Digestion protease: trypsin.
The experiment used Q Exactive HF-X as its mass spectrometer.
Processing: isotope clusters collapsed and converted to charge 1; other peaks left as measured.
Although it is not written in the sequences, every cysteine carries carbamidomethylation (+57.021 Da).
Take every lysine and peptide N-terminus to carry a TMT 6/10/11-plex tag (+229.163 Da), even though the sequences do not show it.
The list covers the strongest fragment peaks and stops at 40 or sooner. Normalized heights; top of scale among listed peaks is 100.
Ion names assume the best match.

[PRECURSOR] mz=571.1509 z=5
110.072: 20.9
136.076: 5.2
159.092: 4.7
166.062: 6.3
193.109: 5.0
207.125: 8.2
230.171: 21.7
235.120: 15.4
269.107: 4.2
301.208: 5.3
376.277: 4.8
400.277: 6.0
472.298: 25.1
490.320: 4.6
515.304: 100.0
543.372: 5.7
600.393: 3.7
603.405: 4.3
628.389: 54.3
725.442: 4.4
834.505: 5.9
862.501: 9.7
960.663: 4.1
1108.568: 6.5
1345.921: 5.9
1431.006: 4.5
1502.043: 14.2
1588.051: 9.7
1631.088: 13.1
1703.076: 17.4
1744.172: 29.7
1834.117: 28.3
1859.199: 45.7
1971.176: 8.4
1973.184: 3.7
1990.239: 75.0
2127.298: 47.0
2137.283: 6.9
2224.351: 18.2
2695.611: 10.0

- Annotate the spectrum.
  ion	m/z
y1 +K	376.28
y2 +N	490.32
y3 +L	603.41
y4 +K	960.66
y6 +LK	1431.01
y7 +A	1502.04
y8 +E	1631.09
y9 +I	1744.17
y10 +D	1859.20
y11 +M	1990.24
y12 +H	2127.30
y13 +P	2224.35
b1 +A	301.21
b2 +V	400.28
b3 +D	515.30
b4 +I	628.39
b5 +P	725.44
b6 +H	862.50
b8 +MD	1108.57
a4	600.39
a6	834.51
int. PH-CO	207.13
int. PH	235.12
int. HM	269.11
imm. H	110.07
tag ion	230.17

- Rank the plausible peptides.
  1) AVDIPHMDIEALKKLNK - 99%

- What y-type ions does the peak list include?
  y1, y2, y3, y4, y6, y7, y8, y9, y10, y11, y12 and y13.

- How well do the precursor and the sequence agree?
  The m/z calculates to 571.1508, so the error is +0.2 ppm.

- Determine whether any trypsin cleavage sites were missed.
  The enzyme failed to cut after K13 and K14, giving a count of 2.